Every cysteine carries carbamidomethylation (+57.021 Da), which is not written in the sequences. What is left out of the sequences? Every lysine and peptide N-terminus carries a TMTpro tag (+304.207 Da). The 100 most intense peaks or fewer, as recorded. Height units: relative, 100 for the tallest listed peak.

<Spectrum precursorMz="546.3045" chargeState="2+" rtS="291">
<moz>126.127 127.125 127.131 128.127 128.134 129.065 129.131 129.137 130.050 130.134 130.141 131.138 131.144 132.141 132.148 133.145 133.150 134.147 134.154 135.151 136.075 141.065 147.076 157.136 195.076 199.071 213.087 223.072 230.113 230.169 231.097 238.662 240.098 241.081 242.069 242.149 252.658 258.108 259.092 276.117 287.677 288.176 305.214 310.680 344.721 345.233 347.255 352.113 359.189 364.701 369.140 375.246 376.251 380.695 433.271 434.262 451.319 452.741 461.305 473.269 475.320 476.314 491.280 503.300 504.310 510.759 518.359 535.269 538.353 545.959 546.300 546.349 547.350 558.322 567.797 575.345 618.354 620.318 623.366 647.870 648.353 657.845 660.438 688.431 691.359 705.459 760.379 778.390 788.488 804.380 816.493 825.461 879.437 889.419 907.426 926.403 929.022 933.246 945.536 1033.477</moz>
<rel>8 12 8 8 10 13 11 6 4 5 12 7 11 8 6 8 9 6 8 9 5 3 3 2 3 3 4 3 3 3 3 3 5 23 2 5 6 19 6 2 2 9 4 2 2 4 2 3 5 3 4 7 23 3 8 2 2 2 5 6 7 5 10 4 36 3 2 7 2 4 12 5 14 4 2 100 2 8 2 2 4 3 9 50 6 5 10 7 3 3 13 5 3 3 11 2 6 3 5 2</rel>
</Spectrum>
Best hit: AQALQEQ (0.98)
Elemental formula: C40[13C]7H79N11[15N]2O16
Precursor error: +0.1 ppm
Precursor neutral mass: 1090.594 Da
Residues whose order the peaks leave open: none
Interpreted peaks: y1 at 147.076, y2 at 276.117, b1 at 376.251, b2 at 504.310, b3 at 575.345, b4 at 688.431, b5 at 816.493, b6 at 945.536, y1-H2O at 129.065, y2-H2O at 258.108, y2-NH3 at 259.092, b3-NH3 at 558.322, a2 at 476.314, a4 at 660.438, prec^2 at 546.300, int. LQ at 242.149, intact tag at 305.214, reporter ion at 126.127, reporter ion at 127.125, reporter ion at 127.131, reporter ion at 128.127, reporter ion at 128.134, reporter ion at 129.131, reporter ion at 129.137, reporter ion at 130.134, reporter ion at 130.141, reporter ion at 131.138, reporter ion at 131.144, reporter ion at 132.141, reporter ion at 132.148, reporter ion at 133.145, reporter ion at 133.150, reporter ion at 134.147, reporter ion at 134.154, reporter ion at 135.151

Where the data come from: Sample from Homo sapiens. Recorded for this sample: run type: fraction series; material: spinal cord tissue; extract: high-pH reversed-phase peptide fraction; fraction: 54. The proteins had been digested by trypsin. Recorded with HCD fragmentation (instrument: Orbitrap Astral).